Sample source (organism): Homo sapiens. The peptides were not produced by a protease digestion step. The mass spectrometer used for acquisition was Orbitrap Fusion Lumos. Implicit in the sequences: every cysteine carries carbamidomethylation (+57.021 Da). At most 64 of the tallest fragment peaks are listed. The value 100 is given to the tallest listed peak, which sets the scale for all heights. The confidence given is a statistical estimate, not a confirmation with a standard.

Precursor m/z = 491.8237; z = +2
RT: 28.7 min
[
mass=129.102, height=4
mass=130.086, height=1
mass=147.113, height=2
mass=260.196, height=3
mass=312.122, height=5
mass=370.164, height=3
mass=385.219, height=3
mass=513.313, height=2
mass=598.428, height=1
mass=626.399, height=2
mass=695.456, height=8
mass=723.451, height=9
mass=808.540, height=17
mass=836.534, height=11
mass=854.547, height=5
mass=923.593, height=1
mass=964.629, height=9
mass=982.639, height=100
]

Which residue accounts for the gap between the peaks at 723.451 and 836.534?
It works out to 113.083, which fits leucine or isoleucine (L/I) (residue mass 113.084).

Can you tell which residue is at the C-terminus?
Lysine, symbol K.

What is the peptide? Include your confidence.
RIDKPILK (99%)

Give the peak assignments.
y1 at 147.113 | y2 at 260.196 | y5 at 598.428 | b3 at 385.219 | b4 at 513.313 | b6 at 723.451 | b7 at 836.534 | y1-H2O at 129.102 | y1-NH3 at 130.086 | a6 at 695.456 | a7 at 808.540 | p at 982.639

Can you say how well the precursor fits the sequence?
Calculation gives m/z 491.8240, hence an error of -0.7 ppm.

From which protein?
Large ribosomal subunit protein uL2 (RPL8, P62917), residues 174 to 181.

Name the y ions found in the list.
y1, y2 and y5.

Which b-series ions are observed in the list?
b3, b4, b6 and b7.